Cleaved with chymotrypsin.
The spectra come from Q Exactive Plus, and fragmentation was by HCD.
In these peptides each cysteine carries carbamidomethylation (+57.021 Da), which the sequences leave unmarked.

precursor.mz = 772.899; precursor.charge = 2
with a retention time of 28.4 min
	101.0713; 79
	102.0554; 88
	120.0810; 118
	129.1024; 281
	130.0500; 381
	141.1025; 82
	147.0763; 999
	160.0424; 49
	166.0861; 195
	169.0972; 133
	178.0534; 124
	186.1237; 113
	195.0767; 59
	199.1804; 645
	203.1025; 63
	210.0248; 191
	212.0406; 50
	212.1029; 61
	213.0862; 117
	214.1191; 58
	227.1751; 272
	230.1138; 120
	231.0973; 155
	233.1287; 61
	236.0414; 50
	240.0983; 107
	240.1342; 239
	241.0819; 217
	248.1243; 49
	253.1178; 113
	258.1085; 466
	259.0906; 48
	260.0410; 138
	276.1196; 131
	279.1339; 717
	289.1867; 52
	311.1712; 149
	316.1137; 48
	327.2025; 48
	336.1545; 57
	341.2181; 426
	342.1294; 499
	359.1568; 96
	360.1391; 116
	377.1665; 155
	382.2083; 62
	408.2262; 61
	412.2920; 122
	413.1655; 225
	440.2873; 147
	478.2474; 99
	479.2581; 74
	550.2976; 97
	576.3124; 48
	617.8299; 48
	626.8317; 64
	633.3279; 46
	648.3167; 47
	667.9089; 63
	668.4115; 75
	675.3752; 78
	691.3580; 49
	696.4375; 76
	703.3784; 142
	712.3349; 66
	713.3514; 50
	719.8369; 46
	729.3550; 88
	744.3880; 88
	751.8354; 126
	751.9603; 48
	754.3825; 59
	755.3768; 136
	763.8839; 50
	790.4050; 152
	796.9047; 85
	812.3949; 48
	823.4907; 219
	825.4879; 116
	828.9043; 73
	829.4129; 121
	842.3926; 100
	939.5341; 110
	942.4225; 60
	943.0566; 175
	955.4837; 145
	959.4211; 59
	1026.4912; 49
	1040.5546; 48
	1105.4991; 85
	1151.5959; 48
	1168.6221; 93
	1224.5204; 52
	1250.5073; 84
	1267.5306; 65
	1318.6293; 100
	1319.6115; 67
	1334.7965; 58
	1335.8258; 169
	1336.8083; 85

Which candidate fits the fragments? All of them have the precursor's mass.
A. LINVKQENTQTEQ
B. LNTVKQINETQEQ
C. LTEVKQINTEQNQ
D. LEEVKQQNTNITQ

A, i.e. LINVKQENTQTEQ. Series b and y, matched ions: 13 for A, 3 for B, 1 for C and 2 for D.

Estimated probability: 0.99
Fragment assignments: {"101.07": "imm(Q)", "102.06": "imm(E)", "130.05": "y1-NH3", "147.08": "y1", "199.18": "a2", "227.18": "b2", "258.11": "y2-H2O", "259.09": "y2-NH3", "276.12": "y2", "327.20": "internal-INV", "341.22": "b3", "359.16": "y3-H2O", "360.14": "y3-NH3", "377.17": "y3", "412.29": "a4", "440.29": "b4", "576.31": "b10-NH3^2", "626.83": "b11-NH3^2", "691.36": "b12-NH3^2", "696.44": "b6", "763.88": "precursor-H2O^2", "825.49": "b7", "939.53": "b8", "959.42": "y8-H2O", "1040.55": "b9", "1105.50": "y9", "1151.60": "b10-NH3", "1168.62": "b10", "1318.63": "y11"}